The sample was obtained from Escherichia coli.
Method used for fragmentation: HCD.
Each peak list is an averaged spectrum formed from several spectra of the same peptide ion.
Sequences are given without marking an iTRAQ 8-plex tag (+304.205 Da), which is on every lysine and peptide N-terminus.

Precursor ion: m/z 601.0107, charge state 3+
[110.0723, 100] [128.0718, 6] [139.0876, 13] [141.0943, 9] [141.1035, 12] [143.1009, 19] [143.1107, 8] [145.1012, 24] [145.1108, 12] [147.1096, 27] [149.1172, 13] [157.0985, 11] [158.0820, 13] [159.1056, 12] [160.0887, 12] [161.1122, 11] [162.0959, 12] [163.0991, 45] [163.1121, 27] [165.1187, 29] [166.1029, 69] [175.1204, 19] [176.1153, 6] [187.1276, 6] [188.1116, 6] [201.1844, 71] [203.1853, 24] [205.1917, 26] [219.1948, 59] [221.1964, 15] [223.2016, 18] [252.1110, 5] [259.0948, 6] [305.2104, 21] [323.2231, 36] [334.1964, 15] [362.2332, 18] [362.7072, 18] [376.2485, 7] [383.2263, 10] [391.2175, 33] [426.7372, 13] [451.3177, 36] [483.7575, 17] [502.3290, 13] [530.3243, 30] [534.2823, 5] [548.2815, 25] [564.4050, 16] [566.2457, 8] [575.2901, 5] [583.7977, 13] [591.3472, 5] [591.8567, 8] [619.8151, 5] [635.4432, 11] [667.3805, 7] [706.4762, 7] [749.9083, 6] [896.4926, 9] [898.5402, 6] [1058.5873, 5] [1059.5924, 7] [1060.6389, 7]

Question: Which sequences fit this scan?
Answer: GPAHGGANEAALK - very strong

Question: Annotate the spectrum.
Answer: 110.0723 immonium H; 451.3177 y1; 391.2175 b6 2+; 530.3243 b3; 548.2815 b9 2+; 305.2104 tag ion; 362.2332 b1; 362.7072 b5 2+; 483.7575 b8 2+; 564.4050 y2; 334.1964 b4 2+; 583.7977 b10 2+; 426.7372 b7 2+; 502.3290 a3; 635.4432 y3; 667.3805 b4; 706.4762 y4; 575.2901 b10-NH3 2+; 252.1110 int HGG

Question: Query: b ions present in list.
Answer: b1, b3, b4, b5, b6, b7, b8, b9 and b10.

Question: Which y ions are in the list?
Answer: y1, y2, y3 and y4.

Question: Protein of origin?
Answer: Citrate synthase (gltA, P0ABH7), residues 262 to 274.

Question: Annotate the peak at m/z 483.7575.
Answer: What appears at m/z 483.7575 is b8 2+, namely the first 8 residues (GPAHGGAN), charge 2+.